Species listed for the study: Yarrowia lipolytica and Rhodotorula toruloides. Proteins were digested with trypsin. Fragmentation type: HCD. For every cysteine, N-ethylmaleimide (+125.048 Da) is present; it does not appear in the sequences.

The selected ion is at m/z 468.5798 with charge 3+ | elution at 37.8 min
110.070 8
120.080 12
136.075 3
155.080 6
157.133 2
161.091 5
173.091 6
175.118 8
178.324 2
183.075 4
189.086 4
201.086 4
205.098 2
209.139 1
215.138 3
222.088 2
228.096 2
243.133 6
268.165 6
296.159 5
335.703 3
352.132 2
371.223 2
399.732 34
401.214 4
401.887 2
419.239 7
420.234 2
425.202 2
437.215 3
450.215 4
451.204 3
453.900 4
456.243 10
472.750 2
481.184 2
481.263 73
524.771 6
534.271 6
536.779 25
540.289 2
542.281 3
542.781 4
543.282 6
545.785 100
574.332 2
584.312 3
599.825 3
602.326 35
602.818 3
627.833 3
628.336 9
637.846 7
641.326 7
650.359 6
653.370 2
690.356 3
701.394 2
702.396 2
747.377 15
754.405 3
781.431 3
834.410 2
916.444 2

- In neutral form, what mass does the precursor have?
  The calculation (m/z − 1.00728) × 3 returns 1402.718 Da.

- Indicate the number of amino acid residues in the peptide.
  12 residues.

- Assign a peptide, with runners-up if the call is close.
  EAIEYGAIRPER
Posterior probability: 0.99
Also possible: -

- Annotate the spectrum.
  {"imm(Y)": 136.075, "a2": 173.091, "y1": 175.118, "b2-H2O": 183.075, "b2": 201.086, "internal IE-CO": 215.138, "internal IE": 243.133, "b3-H2O": 296.159, "y5++": 335.703, "y6++": 371.223, "y7++": 399.732, "y3": 401.214, "y10+++": 401.887, "b4-H2O": 425.202, "y8-NH3++": 472.750, "y8++": 481.263, "y9-H2O++": 536.779, "y4-NH3": 540.289, "b10-NH3++": 542.281, "y9++": 545.785, "y10++": 602.326, "y11++": 637.846, "y5-NH3": 653.370, "y7-NH3": 781.431}